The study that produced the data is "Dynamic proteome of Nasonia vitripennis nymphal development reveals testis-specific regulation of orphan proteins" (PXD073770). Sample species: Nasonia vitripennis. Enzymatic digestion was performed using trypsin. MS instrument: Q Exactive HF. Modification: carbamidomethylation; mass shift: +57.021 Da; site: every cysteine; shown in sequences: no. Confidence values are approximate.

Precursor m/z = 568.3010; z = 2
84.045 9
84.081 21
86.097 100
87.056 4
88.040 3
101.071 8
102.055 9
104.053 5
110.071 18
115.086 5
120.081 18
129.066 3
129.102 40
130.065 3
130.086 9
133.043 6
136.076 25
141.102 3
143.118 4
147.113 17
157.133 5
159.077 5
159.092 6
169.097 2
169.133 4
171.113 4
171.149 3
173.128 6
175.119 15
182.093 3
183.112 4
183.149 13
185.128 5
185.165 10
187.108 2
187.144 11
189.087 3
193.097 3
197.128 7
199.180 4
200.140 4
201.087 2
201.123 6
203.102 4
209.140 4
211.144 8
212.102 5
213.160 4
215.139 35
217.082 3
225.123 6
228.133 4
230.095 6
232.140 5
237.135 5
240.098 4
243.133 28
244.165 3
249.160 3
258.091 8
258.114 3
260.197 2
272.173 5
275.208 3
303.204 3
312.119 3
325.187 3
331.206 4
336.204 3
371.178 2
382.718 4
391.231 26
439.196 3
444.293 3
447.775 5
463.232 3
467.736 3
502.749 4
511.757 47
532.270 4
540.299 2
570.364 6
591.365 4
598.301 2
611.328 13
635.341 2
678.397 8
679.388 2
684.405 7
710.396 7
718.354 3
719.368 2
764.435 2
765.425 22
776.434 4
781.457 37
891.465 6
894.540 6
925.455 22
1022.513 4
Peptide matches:
  LPCSSFIVGR (confident, 99%)
PTMs: only the fixed ones | Theoretical neutral mass: 1134.5856 Da | Precursor mass error: +1.7 ppm | Bonds covered: 9 of 9 | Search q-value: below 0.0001 | Residues the ladder does not order: none
Assignments: 175.119 -> y1, 232.140 -> y2, 331.206 -> y3, 444.293 -> y4, 591.365 -> y5, 678.397 -> y6, 765.425 -> y7, 925.455 -> y8, 463.232 -> y8 2+, 1022.513 -> y9, 511.757 -> y9 2+, 211.144 -> b2, 371.178 -> b3, 502.749 -> y9-H2O 2+, 183.149 -> a2, 86.097 -> imm(L/I), 120.081 -> imm(F), 133.043 -> imm(C(cam))
Likely interfering peptide: EILPNGPIGVK, 2+, precursor 568.84. Ions: 147.113 -> y1, 243.133 -> b2, 303.204 -> y3, 570.364 -> y6, 684.405 -> y7, 781.457 -> y8, 894.540 -> y9